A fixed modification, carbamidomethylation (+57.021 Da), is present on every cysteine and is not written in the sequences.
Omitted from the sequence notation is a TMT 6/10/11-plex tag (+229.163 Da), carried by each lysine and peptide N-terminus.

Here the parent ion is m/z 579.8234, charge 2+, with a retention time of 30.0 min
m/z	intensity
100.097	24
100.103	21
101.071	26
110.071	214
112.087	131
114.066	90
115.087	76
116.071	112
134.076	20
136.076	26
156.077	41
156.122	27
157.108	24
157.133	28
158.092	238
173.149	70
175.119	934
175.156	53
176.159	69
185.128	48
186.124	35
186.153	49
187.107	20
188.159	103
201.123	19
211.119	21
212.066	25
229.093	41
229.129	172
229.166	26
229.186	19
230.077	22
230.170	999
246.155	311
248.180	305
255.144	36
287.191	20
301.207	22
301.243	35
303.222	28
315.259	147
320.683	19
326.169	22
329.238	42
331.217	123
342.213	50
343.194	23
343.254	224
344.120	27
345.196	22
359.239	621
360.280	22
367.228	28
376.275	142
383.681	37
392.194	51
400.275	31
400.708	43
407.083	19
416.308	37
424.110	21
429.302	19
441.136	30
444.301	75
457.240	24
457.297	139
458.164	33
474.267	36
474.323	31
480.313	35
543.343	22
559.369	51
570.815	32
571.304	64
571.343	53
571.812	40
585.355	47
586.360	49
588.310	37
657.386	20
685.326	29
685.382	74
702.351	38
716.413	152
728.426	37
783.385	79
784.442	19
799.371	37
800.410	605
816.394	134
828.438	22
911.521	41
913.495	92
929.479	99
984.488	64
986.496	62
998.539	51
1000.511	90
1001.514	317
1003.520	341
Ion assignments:
m/z 175.119: y1
m/z 246.155: y2
m/z 359.239: y3
m/z 474.267: y4
m/z 588.310: y5
m/z 702.351: y6
m/z 816.394: y7
m/z 343.254: b1
m/z 457.297: b2
m/z 571.343: b3
m/z 685.382: b4
m/z 800.410: b5
m/z 913.495: b6
m/z 157.108: y1-H2O
m/z 158.092: y1-NH3
m/z 229.129: y2-NH3
m/z 342.213: y3-NH3
m/z 457.240: y4-NH3
m/z 685.326: y6-NH3
m/z 799.371: y7-NH3
m/z 783.385: b5-NH3
m/z 315.259: a1
m/z 429.302: a2
m/z 543.343: a3
m/z 657.386: a4
m/z 570.815: p-H2O++
m/z 157.133: int(LA-CO)
m/z 185.128: int(LA)
m/z 229.093: int(NN)
m/z 230.077: int(ND)
m/z 344.120: int(NND)
m/z 458.164: int(NNND)
m/z 112.087: immonium R-NH3
m/z 230.170: whole tag
Best hit: LNNNDLAR - very strong, 99%
PTMs: only the fixed ones
Elemental formula: C45[13C]4H84N15[15N]O16
Precursor error: -2.9 ppm
Backbone bonds with an ion: 7 of 7
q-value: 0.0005
From protein: Myeloid-specific peroxidase (mpx, I3J6I9)
Residues: 611-618
Taxon: Oreochromis niloticus
Neutral mass: 1157.632 Da
Peptide ends: one end was not made by the enzyme
Stretches of unproven order: none

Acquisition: The sample is from Oreochromis niloticus niloticus. Cleavage enzyme: trypsin. Fragmentation by HCD; spectra measured on Q Exactive.